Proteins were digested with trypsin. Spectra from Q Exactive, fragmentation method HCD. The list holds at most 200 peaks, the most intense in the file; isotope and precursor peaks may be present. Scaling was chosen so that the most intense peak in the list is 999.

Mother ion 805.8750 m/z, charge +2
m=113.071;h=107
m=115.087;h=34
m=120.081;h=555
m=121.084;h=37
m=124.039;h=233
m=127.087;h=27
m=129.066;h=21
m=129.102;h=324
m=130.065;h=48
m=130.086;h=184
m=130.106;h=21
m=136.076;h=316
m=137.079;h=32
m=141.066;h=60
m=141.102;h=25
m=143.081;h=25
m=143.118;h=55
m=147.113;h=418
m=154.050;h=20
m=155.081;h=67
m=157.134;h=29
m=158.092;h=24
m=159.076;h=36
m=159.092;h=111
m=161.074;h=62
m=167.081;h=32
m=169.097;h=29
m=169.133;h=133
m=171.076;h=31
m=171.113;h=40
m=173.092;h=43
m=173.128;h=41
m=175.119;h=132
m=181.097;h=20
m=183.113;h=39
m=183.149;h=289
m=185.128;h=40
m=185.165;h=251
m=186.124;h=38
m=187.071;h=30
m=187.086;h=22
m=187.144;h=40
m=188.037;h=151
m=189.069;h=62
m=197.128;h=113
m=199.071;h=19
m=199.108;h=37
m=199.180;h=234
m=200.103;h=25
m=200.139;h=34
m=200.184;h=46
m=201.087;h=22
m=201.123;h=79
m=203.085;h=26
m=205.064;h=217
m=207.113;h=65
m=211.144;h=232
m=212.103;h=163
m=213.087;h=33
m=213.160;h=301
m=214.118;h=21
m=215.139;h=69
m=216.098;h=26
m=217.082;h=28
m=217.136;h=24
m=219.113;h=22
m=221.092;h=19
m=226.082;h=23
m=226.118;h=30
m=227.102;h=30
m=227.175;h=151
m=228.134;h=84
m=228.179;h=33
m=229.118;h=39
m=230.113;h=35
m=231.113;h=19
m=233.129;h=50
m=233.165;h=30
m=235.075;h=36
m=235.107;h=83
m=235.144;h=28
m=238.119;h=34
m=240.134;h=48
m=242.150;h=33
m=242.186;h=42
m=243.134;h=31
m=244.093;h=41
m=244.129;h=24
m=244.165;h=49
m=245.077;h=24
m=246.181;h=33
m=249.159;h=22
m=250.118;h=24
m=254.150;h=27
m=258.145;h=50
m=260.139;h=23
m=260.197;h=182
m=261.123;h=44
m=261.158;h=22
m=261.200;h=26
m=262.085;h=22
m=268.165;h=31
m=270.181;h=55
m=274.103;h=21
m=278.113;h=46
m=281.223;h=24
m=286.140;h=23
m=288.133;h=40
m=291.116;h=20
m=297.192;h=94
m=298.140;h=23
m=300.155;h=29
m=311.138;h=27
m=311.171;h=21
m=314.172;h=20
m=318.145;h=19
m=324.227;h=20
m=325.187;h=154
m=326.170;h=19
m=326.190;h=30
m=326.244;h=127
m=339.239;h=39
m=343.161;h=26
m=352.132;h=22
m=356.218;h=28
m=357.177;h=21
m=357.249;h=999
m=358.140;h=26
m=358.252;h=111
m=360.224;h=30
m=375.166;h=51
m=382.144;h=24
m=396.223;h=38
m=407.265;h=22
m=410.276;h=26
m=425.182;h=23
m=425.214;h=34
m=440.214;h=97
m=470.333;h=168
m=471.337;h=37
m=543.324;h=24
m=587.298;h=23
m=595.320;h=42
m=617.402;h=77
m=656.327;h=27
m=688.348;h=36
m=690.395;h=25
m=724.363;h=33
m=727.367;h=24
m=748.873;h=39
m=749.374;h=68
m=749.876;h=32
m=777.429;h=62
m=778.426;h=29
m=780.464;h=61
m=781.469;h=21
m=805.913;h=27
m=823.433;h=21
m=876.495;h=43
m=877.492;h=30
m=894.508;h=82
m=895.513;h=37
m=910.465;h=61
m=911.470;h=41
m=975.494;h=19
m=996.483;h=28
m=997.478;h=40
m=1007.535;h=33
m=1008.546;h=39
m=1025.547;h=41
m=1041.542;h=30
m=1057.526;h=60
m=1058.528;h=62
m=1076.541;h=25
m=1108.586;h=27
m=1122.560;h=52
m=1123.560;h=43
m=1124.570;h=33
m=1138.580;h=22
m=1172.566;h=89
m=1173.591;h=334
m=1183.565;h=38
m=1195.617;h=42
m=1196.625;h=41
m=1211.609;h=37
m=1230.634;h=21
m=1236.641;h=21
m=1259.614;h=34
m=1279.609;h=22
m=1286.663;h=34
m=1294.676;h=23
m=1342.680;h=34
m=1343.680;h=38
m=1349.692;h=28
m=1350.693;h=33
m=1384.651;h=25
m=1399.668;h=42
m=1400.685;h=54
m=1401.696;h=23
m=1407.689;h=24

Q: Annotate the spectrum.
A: y1+ +K 147.113; y2+ +L 260.197; y3+ +P 357.249; y4+ +L 470.333; y5+ +F 617.402; y6+ +Y 780.464; y7+ +N 894.508; y8+ +M 1025.547; y10+ +SM[+15.9949] 1259.614; b2+ +GM[+15.9949] 205.064; b3+ +F 352.132; y1-H2O+ 129.102; y1-NH3+ 130.086; y2-H2O+ 242.186; y3-H2O+ 339.239; y9-CH4SO+ 1108.586; y10-CH4SO+ 1195.617; y11-CH4SO+ 1342.680; b2-CH4SO+ 141.066; b3-CH4SO+ 288.133; b4-CH4SO+ 375.166; internal LPL 324.227; internal M[+15.9949]FS 382.144; internal NYF 425.182; imm(F) 120.081; imm(Y) 136.076; imm(F) 13C 121.084; y1-H2O+ 13C 130.106; imm(Y) 13C 137.079; y2+ 13C 261.200; y3+ 13C 358.252; y4+ 13C 471.337; y6+ 13C 781.469; y7+ 13C 895.513; y10-CH4SO+ 13C 1196.625; y11-CH4SO+ 13C 1343.680

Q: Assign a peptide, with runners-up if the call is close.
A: GM[+15.9949]FSM[+15.9949]MNYFLPLK, confident, 99%